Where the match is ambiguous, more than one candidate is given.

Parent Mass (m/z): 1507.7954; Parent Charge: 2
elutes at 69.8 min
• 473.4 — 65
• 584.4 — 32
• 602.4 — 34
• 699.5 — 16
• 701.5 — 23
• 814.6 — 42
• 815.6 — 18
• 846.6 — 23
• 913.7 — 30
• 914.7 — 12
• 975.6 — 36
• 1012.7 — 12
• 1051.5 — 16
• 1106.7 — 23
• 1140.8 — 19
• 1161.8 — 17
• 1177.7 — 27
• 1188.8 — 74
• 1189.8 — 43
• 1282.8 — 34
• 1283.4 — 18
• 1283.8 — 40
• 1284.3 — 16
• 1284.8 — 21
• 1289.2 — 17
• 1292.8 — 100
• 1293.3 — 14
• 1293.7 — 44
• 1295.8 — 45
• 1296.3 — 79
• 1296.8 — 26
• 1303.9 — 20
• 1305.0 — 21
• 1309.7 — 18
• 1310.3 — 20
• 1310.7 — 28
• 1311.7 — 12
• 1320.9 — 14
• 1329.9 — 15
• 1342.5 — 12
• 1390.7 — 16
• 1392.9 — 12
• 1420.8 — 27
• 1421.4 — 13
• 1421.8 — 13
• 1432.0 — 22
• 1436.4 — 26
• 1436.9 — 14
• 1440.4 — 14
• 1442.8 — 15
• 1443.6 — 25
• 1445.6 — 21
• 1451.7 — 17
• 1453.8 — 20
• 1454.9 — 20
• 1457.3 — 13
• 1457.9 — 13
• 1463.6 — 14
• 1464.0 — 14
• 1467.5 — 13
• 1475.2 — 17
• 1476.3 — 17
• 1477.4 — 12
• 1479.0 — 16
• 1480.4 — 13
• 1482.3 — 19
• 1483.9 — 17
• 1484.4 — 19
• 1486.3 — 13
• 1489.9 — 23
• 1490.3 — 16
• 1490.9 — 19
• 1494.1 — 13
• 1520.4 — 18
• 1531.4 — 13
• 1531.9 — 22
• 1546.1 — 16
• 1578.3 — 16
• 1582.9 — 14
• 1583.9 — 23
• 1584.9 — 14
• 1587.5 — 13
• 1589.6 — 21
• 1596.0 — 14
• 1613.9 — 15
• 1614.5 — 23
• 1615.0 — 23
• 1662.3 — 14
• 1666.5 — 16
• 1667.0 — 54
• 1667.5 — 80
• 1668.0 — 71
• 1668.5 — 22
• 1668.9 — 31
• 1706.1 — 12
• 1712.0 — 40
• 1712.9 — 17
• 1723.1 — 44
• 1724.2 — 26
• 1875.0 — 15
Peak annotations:
* 473.4 = y(2)
* 602.4 = y(3)
* 701.5 = y(4)
* 814.6 = y(5)
* 913.7 = y(6)
* 1012.7 = y(7)
* 1140.8 = y(8)
* 1303.9 = y(9)
* 1432.0 = y(10)
* 1723.1 = y(12)
* 699.5 = b(4)
* 846.6 = b(5)
* 975.6 = b(6)
* 1106.7 = b(7)
* 1177.7 = b(8)
* 1292.8 = b(9)
* 1420.8 = b(10)
* 1583.9 = b(11)
* 1712.0 = b(12)
* 1875.0 = b(13)
* 584.4 = y(3)-H2O
* 815.6 = y(5) iso1
* 914.7 = y(6) iso1
* 1584.9 = b(11) iso1
* 1712.9 = b(12) iso1
* 1724.2 = y(12) iso1
Call: (tmt)-LDQLFEMADQYQYQVVLVEPK(tmt)
Chance of being right: 0.99
Other contenders: nothing close
Molecular formula: C133[13C]8H218N28[15N]2O40S | Explained intensity: 31% | Bond coverage: 16 of 20

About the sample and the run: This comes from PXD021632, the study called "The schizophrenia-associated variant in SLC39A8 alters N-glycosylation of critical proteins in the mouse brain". Sample conditions: organism: Mus musculus; material: cerebral cortex; time: adult; extract: N-glycopeptides (HILIC and multi-lectin enrichment, PNGase F deglycosylated); fraction: 12. Protease: trypsin. Setup: Orbitrap Fusion Lumos, CID. The fragment scans are low resolution (about ±0.5 m/z).